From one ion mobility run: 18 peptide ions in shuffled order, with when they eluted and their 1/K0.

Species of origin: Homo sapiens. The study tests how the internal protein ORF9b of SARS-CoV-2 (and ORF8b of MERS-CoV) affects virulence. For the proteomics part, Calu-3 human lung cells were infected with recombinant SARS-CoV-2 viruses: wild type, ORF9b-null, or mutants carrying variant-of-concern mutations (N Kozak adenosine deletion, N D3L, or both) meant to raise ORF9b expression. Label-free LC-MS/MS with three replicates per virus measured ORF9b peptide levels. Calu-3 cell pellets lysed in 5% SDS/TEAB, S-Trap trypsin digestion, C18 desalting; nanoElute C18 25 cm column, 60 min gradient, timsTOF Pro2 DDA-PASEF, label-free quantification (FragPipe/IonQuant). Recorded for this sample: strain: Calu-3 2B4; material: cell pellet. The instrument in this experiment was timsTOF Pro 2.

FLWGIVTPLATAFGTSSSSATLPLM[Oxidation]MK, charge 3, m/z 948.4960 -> 1/K0 1.234, RT 57.4 min
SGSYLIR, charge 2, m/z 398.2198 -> 1/K0 0.737, RT 18.8 min
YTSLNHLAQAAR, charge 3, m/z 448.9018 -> 1/K0 0.774, RT 20.2 min
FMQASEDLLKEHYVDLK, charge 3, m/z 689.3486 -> 1/K0 0.961, RT 38.0 min
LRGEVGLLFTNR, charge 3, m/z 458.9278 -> 1/K0 0.734, RT 33.8 min
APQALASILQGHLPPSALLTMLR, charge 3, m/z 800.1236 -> 1/K0 0.970, RT 53.8 min
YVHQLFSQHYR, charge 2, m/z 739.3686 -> 1/K0 1.035, RT 18.3 min
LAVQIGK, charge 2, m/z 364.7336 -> 1/K0 0.730, RT 20.9 min
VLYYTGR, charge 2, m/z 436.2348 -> 1/K0 0.816, RT 19.8 min
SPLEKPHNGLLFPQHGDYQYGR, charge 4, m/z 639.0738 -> 1/K0 0.949, RT 28.3 min
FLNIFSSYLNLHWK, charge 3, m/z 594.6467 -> 1/K0 0.868, RT 51.7 min
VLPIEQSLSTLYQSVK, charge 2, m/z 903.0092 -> 1/K0 1.186, RT 51.0 min
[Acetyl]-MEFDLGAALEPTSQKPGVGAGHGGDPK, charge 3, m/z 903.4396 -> 1/K0 1.063, RT 43.8 min
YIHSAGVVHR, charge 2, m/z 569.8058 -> 1/K0 0.914, RT 9.6 min
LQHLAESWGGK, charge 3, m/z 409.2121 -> 1/K0 0.744, RT 19.9 min
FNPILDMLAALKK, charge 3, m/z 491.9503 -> 1/K0 0.786, RT 52.8 min
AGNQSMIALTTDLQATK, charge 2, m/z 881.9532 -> 1/K0 1.142, RT 39.1 min
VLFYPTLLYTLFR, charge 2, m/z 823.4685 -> 1/K0 1.079, RT 58.3 min